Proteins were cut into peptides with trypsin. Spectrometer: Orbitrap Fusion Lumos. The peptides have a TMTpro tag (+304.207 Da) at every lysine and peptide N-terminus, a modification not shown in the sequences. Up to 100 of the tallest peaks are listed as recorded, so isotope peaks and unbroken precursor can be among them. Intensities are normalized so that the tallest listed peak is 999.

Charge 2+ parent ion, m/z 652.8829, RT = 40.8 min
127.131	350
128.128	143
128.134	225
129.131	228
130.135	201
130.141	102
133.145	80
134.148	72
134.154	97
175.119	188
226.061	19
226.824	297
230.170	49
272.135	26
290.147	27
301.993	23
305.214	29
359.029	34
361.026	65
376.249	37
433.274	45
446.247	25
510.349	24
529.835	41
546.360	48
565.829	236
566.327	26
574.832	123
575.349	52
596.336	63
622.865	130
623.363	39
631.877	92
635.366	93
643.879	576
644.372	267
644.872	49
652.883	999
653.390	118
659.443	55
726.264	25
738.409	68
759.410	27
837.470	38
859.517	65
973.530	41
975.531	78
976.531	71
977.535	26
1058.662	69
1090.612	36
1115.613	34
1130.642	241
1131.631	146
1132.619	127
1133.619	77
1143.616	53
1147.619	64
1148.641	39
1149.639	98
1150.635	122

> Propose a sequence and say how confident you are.
QLLAERDR - 95%

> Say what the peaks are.
127.131  reporter ion
128.128  reporter ion
128.134  reporter ion
129.131  reporter ion
130.135  reporter ion
130.141  reporter ion
133.145  reporter ion
134.148  reporter ion
134.154  reporter ion
175.119  y1
272.135  y2-H2O
290.147  y2
305.214  intact tag
433.274  b1
446.247  y3
546.360  b2
565.829  b7(2+)
566.327  b7(2+) M+1
643.879  precursor-H2O(2+)
644.372  precursor-NH3(2+)
644.872  precursor-NH3(2+) M+1
652.883  precursor(2+)
653.390  precursor(2+) M+1
659.443  b3
759.410  y6
859.517  b5
1130.642  b7